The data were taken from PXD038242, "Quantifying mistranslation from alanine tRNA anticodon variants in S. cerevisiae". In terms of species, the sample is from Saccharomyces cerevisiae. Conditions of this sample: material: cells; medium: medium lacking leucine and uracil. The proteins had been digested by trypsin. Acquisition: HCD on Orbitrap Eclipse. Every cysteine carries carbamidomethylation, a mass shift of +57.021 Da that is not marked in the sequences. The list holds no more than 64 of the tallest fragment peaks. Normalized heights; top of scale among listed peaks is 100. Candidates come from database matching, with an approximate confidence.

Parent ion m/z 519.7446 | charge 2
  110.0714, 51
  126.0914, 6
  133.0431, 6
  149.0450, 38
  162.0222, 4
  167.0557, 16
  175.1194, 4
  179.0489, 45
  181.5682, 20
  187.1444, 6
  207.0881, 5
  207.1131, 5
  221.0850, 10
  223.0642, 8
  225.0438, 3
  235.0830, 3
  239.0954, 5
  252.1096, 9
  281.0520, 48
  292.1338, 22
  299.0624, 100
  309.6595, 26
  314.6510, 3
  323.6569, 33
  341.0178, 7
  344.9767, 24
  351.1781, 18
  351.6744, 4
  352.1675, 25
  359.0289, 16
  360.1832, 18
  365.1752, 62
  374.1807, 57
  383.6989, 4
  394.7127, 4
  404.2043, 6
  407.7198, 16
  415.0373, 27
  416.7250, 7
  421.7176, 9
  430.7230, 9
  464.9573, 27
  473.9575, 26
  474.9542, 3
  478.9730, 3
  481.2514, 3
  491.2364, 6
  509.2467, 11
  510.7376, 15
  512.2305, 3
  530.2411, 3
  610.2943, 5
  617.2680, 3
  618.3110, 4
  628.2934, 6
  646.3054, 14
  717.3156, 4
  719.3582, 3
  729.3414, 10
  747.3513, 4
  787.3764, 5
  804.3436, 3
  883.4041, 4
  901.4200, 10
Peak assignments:
m/z 179.0489: y1 +C
m/z 292.1338: y2 +L
m/z 530.2411: y4 +HT
m/z 617.2680: y5 +S
m/z 787.3764: y6 +K(ac)
m/z 901.4200: y7 +N
m/z 252.1096: b2 +HN
m/z 509.2467: b4 +K(ac)S
m/z 646.3054: b5 +H
m/z 323.6569: b5++
m/z 747.3513: b6 +T
m/z 374.1807: b6++
m/z 430.7230: b7++ +L
m/z 512.2305: y4-H2O
m/z 883.4041: y7-H2O
m/z 235.0830: b2-NH3
m/z 404.2043: b3-H2O
m/z 491.2364: b4-H2O
m/z 628.2934: b5-H2O
m/z 314.6510: b5-H2O++
m/z 729.3414: b6-H2O
m/z 365.1752: b6-H2O++
m/z 421.7176: b7-H2O++
m/z 481.2514: a4
m/z 618.3110: a5
m/z 719.3582: a6
m/z 510.7376: prec-H2O++
m/z 110.0714: Imm-H
m/z 126.0914: Imm-K(ac)-NH3
m/z 133.0431: Imm-C(cam)
Candidate: HNK(ac)SHTLC (secure)
Precursor mass error: +3.3 ppm; Share of listed intensity explained: 44%; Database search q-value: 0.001; Peptide ends: one end was not made by the enzyme